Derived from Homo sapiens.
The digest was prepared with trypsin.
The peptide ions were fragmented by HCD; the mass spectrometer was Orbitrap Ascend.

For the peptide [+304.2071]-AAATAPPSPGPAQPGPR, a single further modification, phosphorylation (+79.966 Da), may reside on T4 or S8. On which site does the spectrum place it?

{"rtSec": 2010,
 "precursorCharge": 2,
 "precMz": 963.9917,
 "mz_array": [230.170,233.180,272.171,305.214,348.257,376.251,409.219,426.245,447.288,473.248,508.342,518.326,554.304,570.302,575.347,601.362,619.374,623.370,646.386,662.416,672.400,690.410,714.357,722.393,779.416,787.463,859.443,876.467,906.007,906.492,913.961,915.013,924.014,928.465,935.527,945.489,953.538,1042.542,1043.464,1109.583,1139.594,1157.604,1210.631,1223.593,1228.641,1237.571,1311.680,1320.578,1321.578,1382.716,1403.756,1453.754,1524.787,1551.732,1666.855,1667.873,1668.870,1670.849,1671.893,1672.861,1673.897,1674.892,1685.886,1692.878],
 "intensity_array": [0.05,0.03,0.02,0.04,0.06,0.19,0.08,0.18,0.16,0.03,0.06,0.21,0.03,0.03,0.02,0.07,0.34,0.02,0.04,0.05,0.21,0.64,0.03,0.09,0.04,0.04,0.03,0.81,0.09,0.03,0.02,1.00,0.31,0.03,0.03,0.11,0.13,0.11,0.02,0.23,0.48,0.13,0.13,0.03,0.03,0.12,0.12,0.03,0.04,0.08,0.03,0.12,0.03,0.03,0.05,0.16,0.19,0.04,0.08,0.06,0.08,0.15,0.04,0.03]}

Placement on S8 fits b4 at 619.374, b5 at 690.410 and y12 at 1237.571; placement on T4 does not. The modification is assigned to S8: [+304.2071]-AAATAPPS[+79.9663]PGPAQPGPR.

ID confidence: 0.99
Annotation:
876.467  y9
690.410  b5
1139.594  y12-H3PO4
619.374  b4
518.326  b3
672.400  b5-H2O
376.251  b1
426.245  y4
447.288  b2
1210.631  y13-H3PO4
953.538  b8-H3PO4
1311.680  y14-H3PO4
1453.754  y16-H3PO4
1237.571  y12
1042.542  y11-H3PO4
945.489  y10-H3PO4
722.393  y7
1382.716  y15-H3PO4
409.219  y4-NH3
601.362  b4-H2O
348.257  a1
662.416  a5
787.463  b6
305.214  whole tag
779.416  y8
554.304  y5
859.443  y9-NH3
1403.756  b13-H3PO4
1551.732  y16
473.248  y10-H3PO4^2
570.302  y12-H3PO4^2
272.171  y2
1043.464  y10